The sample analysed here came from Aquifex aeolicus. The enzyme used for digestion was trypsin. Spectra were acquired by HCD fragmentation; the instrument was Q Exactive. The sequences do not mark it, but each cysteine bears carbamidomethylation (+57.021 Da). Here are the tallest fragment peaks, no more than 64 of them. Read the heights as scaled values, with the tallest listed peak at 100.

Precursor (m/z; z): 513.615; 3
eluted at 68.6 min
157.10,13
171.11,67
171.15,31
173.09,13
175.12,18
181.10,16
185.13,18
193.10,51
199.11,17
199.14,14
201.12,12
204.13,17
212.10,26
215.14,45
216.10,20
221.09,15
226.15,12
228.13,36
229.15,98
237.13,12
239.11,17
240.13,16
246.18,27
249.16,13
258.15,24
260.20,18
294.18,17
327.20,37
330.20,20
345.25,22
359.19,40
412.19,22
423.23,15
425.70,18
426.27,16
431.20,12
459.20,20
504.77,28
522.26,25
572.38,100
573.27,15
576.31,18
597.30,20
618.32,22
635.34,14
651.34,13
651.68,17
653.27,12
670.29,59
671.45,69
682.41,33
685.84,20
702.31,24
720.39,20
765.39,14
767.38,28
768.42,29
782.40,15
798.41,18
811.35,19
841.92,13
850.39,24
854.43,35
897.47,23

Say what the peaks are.
246.18	y2 +VK
345.25	y3 +V
572.38	y6 +GAV
671.45	y7 +V
221.09	b2 +GY
459.20	b4 +TH
670.29	b6 +PN
229.15	y2-NH3
426.27	y9-H2O 2+
653.27	b6-NH3
850.39	b8-H2O
425.70	b8-H2O 2+
193.10	a2
431.20	a4
228.13	internal VGA
240.13	internal TVG-H2O
258.15	internal TVG
327.20	internal VGAV

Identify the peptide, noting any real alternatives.
GYTHPNPTVGAVVVK - 99%

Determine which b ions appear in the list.
b2, b4 and b6.

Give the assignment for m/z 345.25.
m/z 345.25 corresponds to y3, i.e. the last 3 residues (VVK), charge 1+.